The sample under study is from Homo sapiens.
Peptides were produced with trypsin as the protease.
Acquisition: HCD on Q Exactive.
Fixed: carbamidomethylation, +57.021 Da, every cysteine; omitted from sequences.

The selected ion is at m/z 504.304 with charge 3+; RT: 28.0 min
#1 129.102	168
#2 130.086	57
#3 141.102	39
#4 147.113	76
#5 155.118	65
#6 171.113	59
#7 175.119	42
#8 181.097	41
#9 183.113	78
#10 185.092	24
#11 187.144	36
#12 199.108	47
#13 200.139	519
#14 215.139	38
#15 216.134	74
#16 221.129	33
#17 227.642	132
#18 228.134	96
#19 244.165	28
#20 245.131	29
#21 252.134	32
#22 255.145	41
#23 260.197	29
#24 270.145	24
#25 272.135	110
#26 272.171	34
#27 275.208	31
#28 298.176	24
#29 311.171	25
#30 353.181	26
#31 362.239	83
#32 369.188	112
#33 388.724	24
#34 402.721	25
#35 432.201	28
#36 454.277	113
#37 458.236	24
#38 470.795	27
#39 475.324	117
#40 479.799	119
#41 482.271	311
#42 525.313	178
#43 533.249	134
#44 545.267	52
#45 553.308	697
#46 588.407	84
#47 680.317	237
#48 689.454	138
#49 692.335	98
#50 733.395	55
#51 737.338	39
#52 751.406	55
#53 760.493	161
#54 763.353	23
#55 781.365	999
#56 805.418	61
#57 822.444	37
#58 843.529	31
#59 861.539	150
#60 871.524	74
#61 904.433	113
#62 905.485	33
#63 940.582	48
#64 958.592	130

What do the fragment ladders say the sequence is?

Precursor neutral mass is 1509.890 Da (m/z 504.304, charge state 3+).

The y ions, taken from the C-terminus, build up from water plus a proton (19.018):
y1 147.113: +128.095 = K
y2 275.208: +128.095 = K
y3 362.239: +87.031 = S
y4 475.324: +113.085 = L/I
y5 588.407: +113.083 = L/I
y6 689.454: +101.047 = T
y7 760.493: +71.039 = A
y8 861.539: +101.046 = T
y9 958.592: +97.053 = P
MH+ - last y ion: 552.31 = a stretch of undetermined residues

Here is the b series, read from the N-terminus and starting from a proton (1.007):
b2 272.135: +271.128 = a gap that may be D + R (this step gives no order)
b3 369.188: +97.053 = P
b4 482.271: +113.083 = L/I
b5 553.308: +71.037 = A
b7 751.406: +198.098 = a gap that may be P + T (this step gives no order)
b8 822.444: +71.038 = A

Partial sequence: [271.128]PLAPTATLLSKK. L stands for leucine or isoleucine, which have the same mass.

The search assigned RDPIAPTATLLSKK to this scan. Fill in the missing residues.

271.128 = RD (calculated 271.128)
The peptide's calculated mass is 1509.888 Da.

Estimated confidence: 99%
Peak identities: 129.102 y1-H2O, 130.086 y1-NH3, 147.113 y1, 171.113 int. PT-CO, 181.097 int. PT-H2O, 187.144 int. TL-CO, 199.108 int. PT, 215.139 int. TL, 216.134 int. SK, 252.134 int. APT-H2O, 270.145 int. APT, 272.135 b2, 275.208 y2, 362.239 y3, 369.188 b3, 402.721 b8-H2O++, 454.277 a4, 470.795 y9-H2O++, 475.324 y4, 479.799 y9++, 482.271 b4, 525.313 a5, 553.308 b5, 588.407 y5, 689.454 y6, 733.395 b7-H2O, 751.406 b7, 760.493 y7, 805.418 b8-NH3, 822.444 b8, 843.529 y8-H2O, 861.539 y8, 905.485 b9-H2O, 940.582 y9-H2O, 958.592 y9
Looks chimeric with: NITFTCPR (2+, m/z 504.75): 175.119 y1, 228.134 b2, 272.171 y2, 432.201 y3, 533.249 y4, 680.317 y5, 781.365 y6